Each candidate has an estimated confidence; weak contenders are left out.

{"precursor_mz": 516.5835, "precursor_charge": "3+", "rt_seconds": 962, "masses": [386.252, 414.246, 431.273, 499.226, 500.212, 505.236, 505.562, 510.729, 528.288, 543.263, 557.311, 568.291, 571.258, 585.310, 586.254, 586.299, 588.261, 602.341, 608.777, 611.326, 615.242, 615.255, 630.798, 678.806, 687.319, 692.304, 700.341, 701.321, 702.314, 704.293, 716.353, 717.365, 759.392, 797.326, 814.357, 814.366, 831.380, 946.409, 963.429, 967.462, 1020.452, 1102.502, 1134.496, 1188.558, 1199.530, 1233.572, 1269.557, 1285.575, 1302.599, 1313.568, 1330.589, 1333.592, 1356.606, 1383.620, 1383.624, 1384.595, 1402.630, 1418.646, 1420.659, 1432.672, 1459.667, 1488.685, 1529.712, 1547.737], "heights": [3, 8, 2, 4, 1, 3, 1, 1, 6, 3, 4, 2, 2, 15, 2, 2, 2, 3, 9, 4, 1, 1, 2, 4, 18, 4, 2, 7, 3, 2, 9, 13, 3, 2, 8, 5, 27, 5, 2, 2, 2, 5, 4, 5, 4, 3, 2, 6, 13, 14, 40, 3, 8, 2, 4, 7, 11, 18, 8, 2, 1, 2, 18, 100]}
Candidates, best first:
  RGTVNGMDDRNNAK [confident, 99%]
PTMs: none | Theoretical neutral mass: 1546.7270 Da | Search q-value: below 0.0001 | Species: Chryseobacterium nematophagum | Observed mass: 1546.729 Da
Fragment assignments: 1547.74 (prec), 1330.59 (b12), 831.38 (b8), 687.32 (y13-18(2+)), 585.31 (b6), 1313.57 (b12-17), 717.37 (y6), 1302.60 (a12), 608.78 (b11(2+)), 716.35 (b7), 814.36 (b8-17), 414.25 (b4), 701.32 (b13(2+)), 1384.60 (b13-17), 528.29 (b5), 1102.50 (b10), 946.41 (b9), 557.31 (a6), 1199.53 (b11-17), 692.30 (b13-18(2+)), 1134.50 (y10), 1233.57 (y11), 386.25 (a4), 602.34 (y5), 963.43 (y8), 1020.45 (y9), 568.29 (b6-17), 700.34 (y6-17), 1383.62 (b13-18), 510.73 (y9(2+))

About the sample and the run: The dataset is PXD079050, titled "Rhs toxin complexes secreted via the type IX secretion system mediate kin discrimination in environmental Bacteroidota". Taxon: Chryseobacterium nematophagum. Sample details: material: culture supernatant (secreted proteins); genotype: wild type; time: overnight culture; extract: TCA precipitation. Digestion protease: trypsin. Instrument of acquisition: timsTOF HT.